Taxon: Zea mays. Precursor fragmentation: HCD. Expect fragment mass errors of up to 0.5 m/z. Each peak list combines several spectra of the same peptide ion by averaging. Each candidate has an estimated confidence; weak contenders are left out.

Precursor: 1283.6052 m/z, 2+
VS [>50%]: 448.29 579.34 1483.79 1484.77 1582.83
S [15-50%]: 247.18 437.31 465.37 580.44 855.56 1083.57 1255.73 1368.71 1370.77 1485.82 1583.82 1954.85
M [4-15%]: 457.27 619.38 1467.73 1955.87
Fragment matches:
* 448.29 = y4
* 579.34 = y5 +M
* 855.56 = y7 +YL
* 1368.71 = y12
* 1582.83 = y14 +VD
* 1954.85 = y18
* 465.37 = b4
* 437.31 = a4
* 1083.57 = y9 or b10
* 1483.79 = y13 or b14
* 580.44 = y5+i
* 1583.82 = y14+i
* 1955.87 = y18+i
ID: AFFVFGDSLVDNGNNNYLMTTAR, 90%
Modifications: none | Chemical formula: C114H168N30O36S | Calculated mass: 2565.1958 Da | Share of listed intensity explained: 73% | Bond coverage: 7 of 22